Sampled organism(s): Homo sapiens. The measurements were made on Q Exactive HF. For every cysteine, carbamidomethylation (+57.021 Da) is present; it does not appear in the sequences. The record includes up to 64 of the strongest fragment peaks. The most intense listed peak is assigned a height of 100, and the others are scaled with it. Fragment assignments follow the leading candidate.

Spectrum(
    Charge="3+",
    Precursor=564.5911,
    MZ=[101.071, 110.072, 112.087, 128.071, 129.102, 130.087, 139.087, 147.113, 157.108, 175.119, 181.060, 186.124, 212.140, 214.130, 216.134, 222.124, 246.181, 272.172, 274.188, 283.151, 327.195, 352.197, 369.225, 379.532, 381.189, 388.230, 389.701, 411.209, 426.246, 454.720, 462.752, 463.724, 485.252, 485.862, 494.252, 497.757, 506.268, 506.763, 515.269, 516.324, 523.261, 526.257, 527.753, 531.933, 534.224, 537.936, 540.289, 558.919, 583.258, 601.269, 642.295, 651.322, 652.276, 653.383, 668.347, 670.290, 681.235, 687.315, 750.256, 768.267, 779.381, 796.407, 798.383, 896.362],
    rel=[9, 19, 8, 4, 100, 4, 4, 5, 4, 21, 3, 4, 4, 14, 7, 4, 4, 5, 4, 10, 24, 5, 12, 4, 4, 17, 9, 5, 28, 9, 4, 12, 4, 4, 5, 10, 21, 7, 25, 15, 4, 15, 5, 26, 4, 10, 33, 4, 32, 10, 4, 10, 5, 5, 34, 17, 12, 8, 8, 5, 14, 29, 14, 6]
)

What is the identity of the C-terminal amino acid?
Arginine, R.

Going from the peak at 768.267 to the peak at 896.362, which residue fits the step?
That is a gap of 128.095, so it matches lysine (K) (residue mass 128.095).

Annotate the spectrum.
175.119,y1
272.172,y2
369.225,y3
426.246,y4
540.289,y5
668.347,y6
796.407,y7
462.752,y8²⁺
506.268,y9²⁺
214.130,b2
681.235,b6
768.267,b7
896.362,b8
157.108,y1-H2O
352.197,y3-NH3
523.261,y5-NH3
651.322,y6-NH3
779.381,y7-NH3
497.757,y9-NH3²⁺
283.151,b3-H3PO4
411.209,b4-H3PO4
583.258,b6-H3PO4
670.290,b7-H3PO4
750.256,b7-H2O
798.383,b8-H3PO4
463.724,b9-H3PO4²⁺
527.753,b10-H3PO4²⁺
531.933,p-H3PO4³⁺
558.919,p-NH3³⁺
216.134,int. SK
101.071,immonium Q
112.087,immonium R-NH3
506.763,y9²⁺+i

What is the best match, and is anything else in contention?
RGS(+79.97)QGDSKQQNGPPR
Confidence in the match: 0.99

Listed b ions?
b2, b6, b7 and b8.

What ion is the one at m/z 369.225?
Peak m/z 369.225 -> y3: the last 3 residues (PPR), charge 1+.

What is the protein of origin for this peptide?
PDZ and LIM domain protein 5 (PDLIM5, Q96HC4), residues 226 to 240.